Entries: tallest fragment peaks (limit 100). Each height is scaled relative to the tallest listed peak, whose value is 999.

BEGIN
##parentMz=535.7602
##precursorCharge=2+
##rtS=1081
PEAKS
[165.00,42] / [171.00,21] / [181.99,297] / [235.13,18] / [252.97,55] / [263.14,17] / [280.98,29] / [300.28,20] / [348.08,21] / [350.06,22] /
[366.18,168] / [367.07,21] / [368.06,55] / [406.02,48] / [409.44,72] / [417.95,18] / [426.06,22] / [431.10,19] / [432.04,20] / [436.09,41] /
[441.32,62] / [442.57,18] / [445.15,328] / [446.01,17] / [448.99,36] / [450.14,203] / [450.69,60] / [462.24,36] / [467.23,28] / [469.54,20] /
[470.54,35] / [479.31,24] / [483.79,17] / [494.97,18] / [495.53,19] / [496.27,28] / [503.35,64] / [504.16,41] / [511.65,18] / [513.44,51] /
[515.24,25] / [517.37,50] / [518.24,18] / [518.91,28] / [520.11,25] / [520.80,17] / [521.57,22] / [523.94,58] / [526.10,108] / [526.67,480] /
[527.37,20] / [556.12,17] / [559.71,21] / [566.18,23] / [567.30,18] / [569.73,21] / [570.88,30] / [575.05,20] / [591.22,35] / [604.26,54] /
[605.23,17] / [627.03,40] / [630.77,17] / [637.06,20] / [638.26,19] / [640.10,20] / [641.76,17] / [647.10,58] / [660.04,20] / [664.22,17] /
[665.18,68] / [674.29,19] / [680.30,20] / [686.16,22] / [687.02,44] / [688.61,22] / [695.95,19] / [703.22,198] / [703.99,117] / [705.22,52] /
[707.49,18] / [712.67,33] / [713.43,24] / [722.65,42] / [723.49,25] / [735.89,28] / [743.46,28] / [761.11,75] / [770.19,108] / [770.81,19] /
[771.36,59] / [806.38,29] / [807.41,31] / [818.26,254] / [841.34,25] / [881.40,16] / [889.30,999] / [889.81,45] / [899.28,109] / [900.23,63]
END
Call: GGYKPTVDAY
Confidence: very high
Chemical formula: C49H71N11O16 | Calculated monoisotopic mass: 1069.5080 Da | Backbone bonds with an ion: 5 of 9 | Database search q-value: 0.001 | Protein's organism: Halobacterium salinarum | Precursor neutral mass: 1069.506 Da | Specificity: one end was not made by the enzyme
Identified fragments: 181.99 [y1], 252.97 [y2], 368.06 [y3], 467.23 [y4], 665.18 [y6], 406.02 [b4], 604.26 [b6], 703.22 [b7], 818.26 [b8], 889.30 [b9], 445.15 [b9^2], 450.14 [y4-NH3], 526.67 [p-H2O^2], 605.23 [b6 M+1]

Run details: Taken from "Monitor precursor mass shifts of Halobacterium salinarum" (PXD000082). The study's record names Halobacterium salinarum and Homo sapiens. The study monitors systematic precursor mass shifts in high-resolution LC-MS/MS proteomics data, using tryptic digests of Halobacterium salinarum NRC-1 lysates, including a gas vesicle-depleted lysate, and human lung adenocarcinoma cell line lysates. This run is a gas vesicle-depleted lysate of H. salinarum NRC-1. Recorded for this sample: strain: NRC-1; material: gas vesicle-depleted cell lysate; medium: complex Halobacterium medium with trace metals (CM+). Cleavage enzyme: trypsin. Acquisition details: instrument LTQ Orbitrap, fragmentation CID. Low-resolution MS/MS; allow 0.5 m/z on fragment masses.